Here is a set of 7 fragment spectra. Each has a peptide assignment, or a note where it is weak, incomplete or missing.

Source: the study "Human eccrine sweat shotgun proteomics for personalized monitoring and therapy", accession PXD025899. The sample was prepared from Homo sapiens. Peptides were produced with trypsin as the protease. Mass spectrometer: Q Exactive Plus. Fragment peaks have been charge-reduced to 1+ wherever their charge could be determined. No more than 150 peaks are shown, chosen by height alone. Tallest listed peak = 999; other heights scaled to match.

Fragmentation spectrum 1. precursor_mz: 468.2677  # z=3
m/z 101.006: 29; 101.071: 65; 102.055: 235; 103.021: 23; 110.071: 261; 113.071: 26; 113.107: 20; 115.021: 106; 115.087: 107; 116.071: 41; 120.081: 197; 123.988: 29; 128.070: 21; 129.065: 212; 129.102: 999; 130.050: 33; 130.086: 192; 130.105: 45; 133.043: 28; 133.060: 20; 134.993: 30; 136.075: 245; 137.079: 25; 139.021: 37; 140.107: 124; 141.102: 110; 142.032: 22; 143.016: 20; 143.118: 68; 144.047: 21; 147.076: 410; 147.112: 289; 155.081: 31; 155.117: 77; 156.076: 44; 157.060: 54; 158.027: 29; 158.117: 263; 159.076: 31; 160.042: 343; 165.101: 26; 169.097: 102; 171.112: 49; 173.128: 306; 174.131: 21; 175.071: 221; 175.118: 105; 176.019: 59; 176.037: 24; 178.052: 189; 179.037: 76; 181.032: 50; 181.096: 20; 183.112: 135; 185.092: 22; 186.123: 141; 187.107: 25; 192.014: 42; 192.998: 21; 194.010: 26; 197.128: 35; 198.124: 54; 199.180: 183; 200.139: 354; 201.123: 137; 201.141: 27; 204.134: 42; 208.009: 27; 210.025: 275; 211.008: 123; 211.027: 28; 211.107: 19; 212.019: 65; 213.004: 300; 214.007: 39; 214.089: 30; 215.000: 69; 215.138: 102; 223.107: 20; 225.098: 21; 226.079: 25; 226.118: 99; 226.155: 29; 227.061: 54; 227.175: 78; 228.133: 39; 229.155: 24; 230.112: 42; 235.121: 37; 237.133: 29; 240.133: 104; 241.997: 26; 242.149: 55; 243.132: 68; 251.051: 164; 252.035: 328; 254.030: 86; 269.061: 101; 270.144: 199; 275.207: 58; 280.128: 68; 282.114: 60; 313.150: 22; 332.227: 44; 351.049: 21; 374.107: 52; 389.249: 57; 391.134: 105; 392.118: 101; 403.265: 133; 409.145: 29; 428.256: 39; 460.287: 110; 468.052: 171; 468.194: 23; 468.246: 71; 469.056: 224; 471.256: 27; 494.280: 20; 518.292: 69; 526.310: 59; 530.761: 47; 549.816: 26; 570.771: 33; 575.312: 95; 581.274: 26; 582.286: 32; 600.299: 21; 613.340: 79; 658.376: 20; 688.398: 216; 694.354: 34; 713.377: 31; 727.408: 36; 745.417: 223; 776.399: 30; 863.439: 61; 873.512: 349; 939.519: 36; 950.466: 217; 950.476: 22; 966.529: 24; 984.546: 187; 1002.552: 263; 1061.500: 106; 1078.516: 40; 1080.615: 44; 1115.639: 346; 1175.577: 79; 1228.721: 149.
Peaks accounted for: y1 = 147.112 | y2 = 332.227 | y3 = 403.265 | y4 = 460.287 | y5 = 575.312 | y6 = 688.398 | y7 = 745.417 | y8 = 873.512 | y9 = 1002.552 | y10 = 1115.639 | y11 = 1228.721 | b2 = 175.071 | b6 = 658.376 | y1-H2O = 129.102 | y1-NH3 = 130.086 | y7-H2O = 727.408 | y8-H2O++ = 428.256 | y9-H2O = 984.546 | b2-H2O = 157.060 | b3-H2O = 270.144 | a2 = 147.076 | immonium E = 102.055 | y1-H2O isotope = 130.105
Ranking:
1. SSLLEKGLDGAK(+57.02)K: possible
2. SSLLEKGLD(+57.02)GAKK: unlikely
The fragments leave the site open.

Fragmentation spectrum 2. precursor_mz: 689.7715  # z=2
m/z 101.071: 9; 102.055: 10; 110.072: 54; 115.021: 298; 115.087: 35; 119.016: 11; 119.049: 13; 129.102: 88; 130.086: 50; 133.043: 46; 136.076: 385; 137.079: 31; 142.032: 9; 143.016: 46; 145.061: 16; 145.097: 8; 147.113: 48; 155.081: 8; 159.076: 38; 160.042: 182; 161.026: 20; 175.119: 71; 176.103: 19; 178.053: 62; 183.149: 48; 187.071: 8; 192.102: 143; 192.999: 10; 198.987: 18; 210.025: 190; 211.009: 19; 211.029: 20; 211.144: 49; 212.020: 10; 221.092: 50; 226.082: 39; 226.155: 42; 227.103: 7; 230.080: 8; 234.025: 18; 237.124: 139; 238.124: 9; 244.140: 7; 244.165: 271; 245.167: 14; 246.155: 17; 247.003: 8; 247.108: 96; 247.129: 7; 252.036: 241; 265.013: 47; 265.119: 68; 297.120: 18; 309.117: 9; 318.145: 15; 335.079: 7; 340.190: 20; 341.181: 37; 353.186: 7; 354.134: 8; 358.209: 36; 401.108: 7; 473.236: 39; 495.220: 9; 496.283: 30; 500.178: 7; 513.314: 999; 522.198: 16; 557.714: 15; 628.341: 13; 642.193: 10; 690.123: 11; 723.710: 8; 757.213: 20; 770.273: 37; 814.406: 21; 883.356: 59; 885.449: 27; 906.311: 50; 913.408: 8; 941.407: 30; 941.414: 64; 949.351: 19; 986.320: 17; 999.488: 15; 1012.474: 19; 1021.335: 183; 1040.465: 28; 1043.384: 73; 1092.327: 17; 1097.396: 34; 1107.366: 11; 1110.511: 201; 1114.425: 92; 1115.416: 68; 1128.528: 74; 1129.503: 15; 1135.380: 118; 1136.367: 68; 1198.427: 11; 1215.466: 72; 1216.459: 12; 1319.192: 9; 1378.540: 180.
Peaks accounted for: y1 = 147.113 | y2 = 244.165 | y3 = 358.209 | y4 = 473.236 | y6 = 770.273 | y7 = 883.356 | y8 = 1043.384 | y8++ = 522.198 | y9 = 1114.425 | y9++ = 557.714 | y10 = 1215.466 | b2 = 265.119 | b7 = 906.311 | b8 = 1021.335 | b9 = 1135.380 | y1-H2O = 129.102 | y1-NH3 = 130.086 | y2-H2O = 226.155 | y3-NH3 = 341.181 | y9-NH3 = 1097.396 | b2-H2O = 247.108 | b3-H2O = 318.145 | a2 = 237.124 | parent = 1378.540 | immonium C(cam) = 133.043 | immonium Y = 136.076 | immonium Y isotope = 137.079 | a2 isotope = 238.124 | y2 isotope = 245.167 | y10 isotope = 1216.459
Ranking:
1. YTAC(+57.02)LC(+57.02)DDNPK, carrying a sodium ion in place of a proton (+21.982 Da) at an undetermined site: probable

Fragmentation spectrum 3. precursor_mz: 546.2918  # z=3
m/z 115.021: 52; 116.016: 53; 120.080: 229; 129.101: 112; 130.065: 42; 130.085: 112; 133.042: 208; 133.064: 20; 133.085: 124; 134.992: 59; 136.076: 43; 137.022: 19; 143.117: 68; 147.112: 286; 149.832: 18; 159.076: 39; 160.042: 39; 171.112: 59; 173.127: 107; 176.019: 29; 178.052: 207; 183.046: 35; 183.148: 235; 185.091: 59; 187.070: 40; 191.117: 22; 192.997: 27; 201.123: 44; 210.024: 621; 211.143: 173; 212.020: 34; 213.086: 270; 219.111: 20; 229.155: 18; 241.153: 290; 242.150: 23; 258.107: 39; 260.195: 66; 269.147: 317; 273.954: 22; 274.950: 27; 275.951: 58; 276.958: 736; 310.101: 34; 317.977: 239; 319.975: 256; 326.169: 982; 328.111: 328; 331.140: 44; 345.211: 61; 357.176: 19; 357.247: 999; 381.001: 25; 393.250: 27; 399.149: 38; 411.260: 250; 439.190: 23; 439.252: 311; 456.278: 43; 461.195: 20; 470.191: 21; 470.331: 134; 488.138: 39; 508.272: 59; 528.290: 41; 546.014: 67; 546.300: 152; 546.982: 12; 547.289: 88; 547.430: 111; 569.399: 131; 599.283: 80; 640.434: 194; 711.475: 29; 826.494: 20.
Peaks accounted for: y1 = 147.112 | y2 = 260.195 | y3 = 357.247 | y4 = 470.331 | y5 = 569.399 | y6 = 640.434 | y7 = 711.475 | y8 = 826.494 | b2 = 269.147 | b3 = 326.169 | b4 = 439.252 | b5 = 599.283 | y1-H2O = 129.101 | y1-NH3 = 130.085 | a2 = 241.153 | a4 = 411.260 | int LG-CO = 143.117 | int DA-CO = 159.076 | int LG = 171.112 | int IP-CO = 183.148 | int PD-CO = 185.091 | int DA = 187.070 | int IP = 211.143 | int PD = 213.086 | int AAV = 242.150 | int DAA = 258.107 | int PDD = 328.111 | int GIC(+57.02) = 331.140 | int DAAV = 357.176 | int PDDA = 399.149 | int C(+57.02)PDD = 488.138 | immonium C(cam) = 133.042
Ranking:
1. (+26.02)-ELGIC(+57.02)PDDAAVIPIK: probable

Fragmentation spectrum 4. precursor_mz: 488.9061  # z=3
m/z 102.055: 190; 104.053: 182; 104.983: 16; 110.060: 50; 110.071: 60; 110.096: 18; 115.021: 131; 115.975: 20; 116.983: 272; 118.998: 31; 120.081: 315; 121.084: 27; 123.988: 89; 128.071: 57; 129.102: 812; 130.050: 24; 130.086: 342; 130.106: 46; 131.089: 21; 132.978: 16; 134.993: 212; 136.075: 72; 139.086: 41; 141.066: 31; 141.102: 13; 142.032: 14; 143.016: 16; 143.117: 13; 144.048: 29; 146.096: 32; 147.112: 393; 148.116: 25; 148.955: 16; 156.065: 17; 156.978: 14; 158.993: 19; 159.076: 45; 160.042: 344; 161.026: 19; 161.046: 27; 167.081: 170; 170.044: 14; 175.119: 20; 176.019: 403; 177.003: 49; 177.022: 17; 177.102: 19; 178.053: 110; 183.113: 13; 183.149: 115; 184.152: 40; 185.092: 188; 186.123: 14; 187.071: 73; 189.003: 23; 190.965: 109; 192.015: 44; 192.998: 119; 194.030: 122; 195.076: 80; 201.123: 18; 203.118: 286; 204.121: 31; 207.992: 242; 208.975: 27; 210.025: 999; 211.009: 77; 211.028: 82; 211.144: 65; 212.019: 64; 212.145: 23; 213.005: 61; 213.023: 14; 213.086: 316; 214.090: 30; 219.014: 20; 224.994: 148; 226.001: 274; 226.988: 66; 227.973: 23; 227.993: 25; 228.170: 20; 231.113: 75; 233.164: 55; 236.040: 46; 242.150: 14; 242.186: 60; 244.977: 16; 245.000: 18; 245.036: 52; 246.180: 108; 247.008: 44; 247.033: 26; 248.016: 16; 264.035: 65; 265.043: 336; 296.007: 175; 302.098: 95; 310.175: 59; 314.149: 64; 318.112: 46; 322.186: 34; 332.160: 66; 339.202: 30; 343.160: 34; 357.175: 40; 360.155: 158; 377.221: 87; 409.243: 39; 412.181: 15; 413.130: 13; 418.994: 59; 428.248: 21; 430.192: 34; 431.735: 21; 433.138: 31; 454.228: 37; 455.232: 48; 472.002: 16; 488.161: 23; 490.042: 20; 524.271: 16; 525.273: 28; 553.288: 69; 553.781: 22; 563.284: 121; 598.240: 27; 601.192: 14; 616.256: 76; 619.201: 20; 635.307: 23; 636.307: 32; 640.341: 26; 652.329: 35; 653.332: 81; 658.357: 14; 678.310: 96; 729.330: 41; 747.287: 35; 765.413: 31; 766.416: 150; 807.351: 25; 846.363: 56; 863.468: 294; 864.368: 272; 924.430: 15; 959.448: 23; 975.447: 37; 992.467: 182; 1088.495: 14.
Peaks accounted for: y1 = 147.112 | y2 = 246.180 | y3 = 377.221 | y5 = 563.284 | y6 = 678.310 | y7 = 807.351 | y8 = 864.368 | y9 = 992.467 | b1 = 156.065 | b2 = 213.086 | b3 = 360.155 | b6 = 658.357 | b9 = 959.448 | b10 = 1088.495 | y1-H2O = 129.102 | y1-NH3 = 130.086 | y2-H2O = 228.170 | y8-H2O = 846.363 | y9-NH3 = 975.447 | b2-H2O = 195.076 | b4-H2O = 455.232 | b6-H2O = 640.341 | a1 = 128.071 | a2 = 185.092 | a3 = 332.160 | int GED = 302.098 | int GEM = 318.112 | int LKGE = 428.248 | int KGED = 430.192 | int DGEM = 433.138 | immonium E = 102.055 | immonium M = 104.053 | immonium F = 120.081 | immonium F isotope = 121.084 | y1-H2O isotope = 130.106 | y1-NH3 isotope = 131.089 | y1 isotope = 148.116 | b2 isotope = 214.090
Ranking:
1. (+26.02)-EGFLKGEDGEMVK: probable

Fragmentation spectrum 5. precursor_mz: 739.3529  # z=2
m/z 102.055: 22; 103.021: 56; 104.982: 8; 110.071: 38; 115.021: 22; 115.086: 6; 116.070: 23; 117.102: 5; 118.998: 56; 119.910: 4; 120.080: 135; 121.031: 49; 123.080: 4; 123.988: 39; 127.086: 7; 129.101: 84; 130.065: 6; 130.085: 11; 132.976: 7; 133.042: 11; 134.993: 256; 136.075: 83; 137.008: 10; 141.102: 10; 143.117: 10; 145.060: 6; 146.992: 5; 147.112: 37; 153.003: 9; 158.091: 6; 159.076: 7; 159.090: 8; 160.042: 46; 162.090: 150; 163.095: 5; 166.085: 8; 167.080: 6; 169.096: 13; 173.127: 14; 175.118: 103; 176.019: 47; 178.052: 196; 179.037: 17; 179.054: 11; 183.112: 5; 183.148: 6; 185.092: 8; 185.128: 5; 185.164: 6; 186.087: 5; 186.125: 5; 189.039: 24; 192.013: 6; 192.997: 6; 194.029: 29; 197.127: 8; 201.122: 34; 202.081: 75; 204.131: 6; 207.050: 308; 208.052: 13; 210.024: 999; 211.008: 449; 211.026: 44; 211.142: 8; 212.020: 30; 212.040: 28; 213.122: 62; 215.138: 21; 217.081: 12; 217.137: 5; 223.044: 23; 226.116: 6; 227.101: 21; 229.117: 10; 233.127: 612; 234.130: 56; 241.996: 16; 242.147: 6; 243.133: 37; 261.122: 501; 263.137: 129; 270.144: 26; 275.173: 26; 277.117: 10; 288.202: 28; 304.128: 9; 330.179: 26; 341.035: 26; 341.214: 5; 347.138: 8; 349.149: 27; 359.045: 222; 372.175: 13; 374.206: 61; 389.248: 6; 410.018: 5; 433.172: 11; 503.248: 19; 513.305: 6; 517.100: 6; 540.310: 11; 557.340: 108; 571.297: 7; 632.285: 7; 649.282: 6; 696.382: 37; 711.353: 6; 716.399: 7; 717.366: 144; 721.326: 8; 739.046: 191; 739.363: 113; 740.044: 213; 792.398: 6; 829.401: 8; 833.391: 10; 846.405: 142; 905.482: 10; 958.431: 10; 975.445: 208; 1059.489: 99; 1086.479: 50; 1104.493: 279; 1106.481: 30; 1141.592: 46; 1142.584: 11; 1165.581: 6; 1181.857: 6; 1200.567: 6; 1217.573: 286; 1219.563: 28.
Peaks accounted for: y1 = 175.118 | y2 = 288.202 | y3 = 389.248 | y5 = 557.340 | y6 = 717.366 | y7 = 846.405 | y8 = 975.445 | y9 = 1104.493 | y10 = 1217.573 | b2 = 261.122 | b3 = 374.206 | b4 = 503.248 | b5 = 632.285 | y1-NH3 = 158.091 | y5-NH3 = 540.310 | y8-NH3 = 958.431 | y9-H2O = 1086.479 | y10-NH3 = 1200.567 | a2 = 233.127 | int PAT = 270.144 | int LEE = 372.175 | immonium E = 102.055 | immonium C(cam) = 133.042 | immonium Y = 136.075 | a2 isotope = 234.130
Ranking:
1. (+26.02)-AYLEEEC(+57.02)PATLR: likely

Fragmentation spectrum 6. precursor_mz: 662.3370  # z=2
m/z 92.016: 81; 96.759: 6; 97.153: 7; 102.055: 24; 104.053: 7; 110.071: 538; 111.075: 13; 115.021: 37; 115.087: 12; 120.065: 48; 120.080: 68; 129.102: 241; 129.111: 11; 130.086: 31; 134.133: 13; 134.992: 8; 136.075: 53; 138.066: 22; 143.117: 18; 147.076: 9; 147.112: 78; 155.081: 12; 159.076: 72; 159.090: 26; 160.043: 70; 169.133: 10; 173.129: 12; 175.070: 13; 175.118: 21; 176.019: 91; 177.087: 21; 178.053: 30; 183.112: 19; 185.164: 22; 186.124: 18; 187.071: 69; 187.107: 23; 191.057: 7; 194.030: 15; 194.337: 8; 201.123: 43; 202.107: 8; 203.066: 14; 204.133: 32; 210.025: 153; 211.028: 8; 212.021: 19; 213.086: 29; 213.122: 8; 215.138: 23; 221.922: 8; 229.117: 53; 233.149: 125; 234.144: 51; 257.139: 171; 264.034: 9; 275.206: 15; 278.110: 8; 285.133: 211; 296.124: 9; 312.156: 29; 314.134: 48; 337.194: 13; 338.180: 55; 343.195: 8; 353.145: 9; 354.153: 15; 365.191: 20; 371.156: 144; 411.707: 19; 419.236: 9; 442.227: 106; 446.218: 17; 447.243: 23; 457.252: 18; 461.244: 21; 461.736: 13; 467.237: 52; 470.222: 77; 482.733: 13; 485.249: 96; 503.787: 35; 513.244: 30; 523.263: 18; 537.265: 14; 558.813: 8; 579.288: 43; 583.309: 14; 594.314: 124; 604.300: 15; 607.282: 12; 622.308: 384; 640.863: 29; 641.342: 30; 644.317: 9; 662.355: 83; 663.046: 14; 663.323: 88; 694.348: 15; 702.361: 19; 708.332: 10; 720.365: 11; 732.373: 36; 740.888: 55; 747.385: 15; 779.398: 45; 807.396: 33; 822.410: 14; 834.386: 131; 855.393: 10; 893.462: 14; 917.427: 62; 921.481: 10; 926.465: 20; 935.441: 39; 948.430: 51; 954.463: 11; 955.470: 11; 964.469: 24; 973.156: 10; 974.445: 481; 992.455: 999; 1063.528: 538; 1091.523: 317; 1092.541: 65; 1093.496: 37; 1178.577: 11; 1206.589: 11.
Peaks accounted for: y1 = 120.065 | y2 = 233.149 | y7 = 702.361 | b2 = 285.133 | b4 = 485.249 | b5 = 622.308 | b7 = 834.386 | b8 = 935.441 | b9 = 992.455 | b10 = 1091.523 | y1-H2O = 102.055 | y2-H2O = 215.138 | b3-H2O = 354.153 | b4-H2O = 467.237 | b5-H2O = 604.300 | b8-H2O = 917.427 | b9-H2O = 974.445 | b10-H2O++ = 537.265 | a2 = 257.139 | a4 = 457.252 | a5 = 594.314 | a10 = 1063.528 | int TG = 159.076 | int SI-CO = 173.129 | int SI-H2O = 183.112 | int SI = 201.123 | int PD = 213.086 | int PDT-H2O = 296.124 | int PDT = 314.134 | int SIH = 338.180 | int PDTG = 371.156 | int PDTGV = 470.222 | int PDTGVI = 583.309 | immonium H = 110.071 | immonium F = 120.080 | immonium H isotope = 111.075
Ranking:
1. HFSIHPDTGVIT: confident

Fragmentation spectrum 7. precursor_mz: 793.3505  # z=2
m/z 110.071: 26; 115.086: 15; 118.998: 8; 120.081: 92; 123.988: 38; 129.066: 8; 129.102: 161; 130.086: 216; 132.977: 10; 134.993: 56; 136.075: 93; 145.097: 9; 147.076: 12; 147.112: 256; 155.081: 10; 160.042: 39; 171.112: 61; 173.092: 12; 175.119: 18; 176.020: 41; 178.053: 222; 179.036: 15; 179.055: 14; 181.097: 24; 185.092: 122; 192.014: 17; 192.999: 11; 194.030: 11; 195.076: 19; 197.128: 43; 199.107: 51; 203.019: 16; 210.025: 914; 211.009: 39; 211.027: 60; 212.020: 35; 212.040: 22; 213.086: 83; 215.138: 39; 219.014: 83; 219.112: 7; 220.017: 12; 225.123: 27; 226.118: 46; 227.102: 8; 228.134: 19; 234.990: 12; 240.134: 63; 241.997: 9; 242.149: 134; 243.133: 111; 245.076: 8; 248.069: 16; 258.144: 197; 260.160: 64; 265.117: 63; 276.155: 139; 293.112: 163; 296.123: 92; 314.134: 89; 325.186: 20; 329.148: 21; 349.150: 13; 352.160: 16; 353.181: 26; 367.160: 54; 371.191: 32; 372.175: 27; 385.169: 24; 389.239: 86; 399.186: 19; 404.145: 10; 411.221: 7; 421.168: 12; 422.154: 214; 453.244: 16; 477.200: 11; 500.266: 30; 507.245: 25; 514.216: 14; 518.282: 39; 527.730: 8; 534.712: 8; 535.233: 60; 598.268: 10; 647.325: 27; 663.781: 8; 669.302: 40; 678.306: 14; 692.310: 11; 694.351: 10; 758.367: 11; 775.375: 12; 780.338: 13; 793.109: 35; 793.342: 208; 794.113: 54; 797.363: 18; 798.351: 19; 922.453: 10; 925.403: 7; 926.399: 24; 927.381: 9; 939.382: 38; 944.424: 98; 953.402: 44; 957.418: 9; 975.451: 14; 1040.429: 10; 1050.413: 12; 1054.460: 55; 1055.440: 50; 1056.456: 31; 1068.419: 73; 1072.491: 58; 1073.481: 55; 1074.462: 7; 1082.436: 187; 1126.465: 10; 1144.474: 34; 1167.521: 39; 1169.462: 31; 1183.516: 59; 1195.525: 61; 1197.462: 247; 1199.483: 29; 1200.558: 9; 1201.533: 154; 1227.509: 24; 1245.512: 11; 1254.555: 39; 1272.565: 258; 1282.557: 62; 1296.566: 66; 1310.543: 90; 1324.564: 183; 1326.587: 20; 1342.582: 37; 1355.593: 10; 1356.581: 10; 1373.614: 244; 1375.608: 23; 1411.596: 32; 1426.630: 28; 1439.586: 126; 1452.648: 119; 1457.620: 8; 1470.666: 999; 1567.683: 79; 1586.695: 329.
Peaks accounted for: y1 = 147.112 | y2 = 276.155 | y3 = 389.239 | y4 = 518.282 | y5 = 669.302 | y6 = 797.363 | y6++ = 399.186 | y7 = 944.424 | y8 = 1072.491 | y9 = 1201.533 | y10 = 1272.565 | y11 = 1373.614 | y12 = 1470.666 | b2 = 213.086 | b3 = 314.134 | b4 = 385.169 | b5 = 514.216 | b9 = 1068.419 | b10 = 1197.462 | b11 = 1310.543 | b12 = 1439.586 | y1-H2O = 129.102 | y1-NH3 = 130.086 | y2-H2O = 258.144 | y4-H2O = 500.266 | y6-NH3 = 780.338 | y9-H2O = 1183.516 | y10-H2O = 1254.555 | y11-H2O = 1355.593 | y11-NH3 = 1356.581 | y11-H2O++ = 678.306 | y12-H2O = 1452.648 | b2-H2O = 195.076 | b3-H2O = 296.123 | b4-H2O = 367.160 | b9-H2O = 1050.413 | a2 = 185.092 | a9 = 1040.429 | a10 = 1169.462 | a11 = 1282.557 | a12 = 1411.596 | int TA-CO = 145.097 | int TA-H2O = 155.081 | int PT-CO = 171.112 | int TA = 173.092 | int PT-H2O = 181.097 | int PT = 199.107 | int EL-CO = 215.138 | int EL-H2O = 225.123 | int EL = 243.133 | int ELE = 372.175 | immonium F = 120.081
Ranking:
1. DPTAEQFQEELEK with a sodium ion in place of a proton (+21.982 Da); the site is not settled: probable